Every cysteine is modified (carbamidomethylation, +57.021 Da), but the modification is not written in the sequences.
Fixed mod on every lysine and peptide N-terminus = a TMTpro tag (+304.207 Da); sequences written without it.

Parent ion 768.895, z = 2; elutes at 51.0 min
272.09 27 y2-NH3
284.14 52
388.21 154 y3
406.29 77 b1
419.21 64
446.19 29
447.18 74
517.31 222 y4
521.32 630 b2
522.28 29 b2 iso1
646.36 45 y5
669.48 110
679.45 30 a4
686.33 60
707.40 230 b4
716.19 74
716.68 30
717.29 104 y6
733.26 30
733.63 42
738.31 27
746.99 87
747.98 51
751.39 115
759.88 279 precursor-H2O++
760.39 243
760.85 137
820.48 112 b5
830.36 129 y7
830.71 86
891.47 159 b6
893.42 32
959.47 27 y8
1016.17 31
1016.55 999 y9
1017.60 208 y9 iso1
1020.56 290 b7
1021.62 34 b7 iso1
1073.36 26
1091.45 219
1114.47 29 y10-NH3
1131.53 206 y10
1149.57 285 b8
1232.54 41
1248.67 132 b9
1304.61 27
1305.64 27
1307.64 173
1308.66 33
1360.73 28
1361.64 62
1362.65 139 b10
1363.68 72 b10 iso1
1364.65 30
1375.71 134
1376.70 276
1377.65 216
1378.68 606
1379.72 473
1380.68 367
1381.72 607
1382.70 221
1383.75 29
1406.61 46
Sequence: TDGELAEEVNR, probability 0.99
Modified residues: only the fixed ones | Elemental formula: C57[13C]7H106N16[15N]2O25 | Calculated mass: 1535.7752 Da | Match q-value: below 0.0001 | From protein: Inosine-5'-monophosphate dehydrogenase (KY5_7226, A0A291QL94) | Order not fixed by the main ion series: none

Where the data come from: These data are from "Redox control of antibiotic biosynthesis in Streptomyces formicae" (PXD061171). The sample analysed here came from Streptomyces formicae. Recorded for this sample: material: whole-cell biomass; medium: SFM agar; time: 5 days growth. Proteins were subjected to digestion with trypsin. Fragmentation was carried out by CID, with Orbitrap Eclipse as the instrument. The fragment scans are low resolution (about ±0.5 m/z).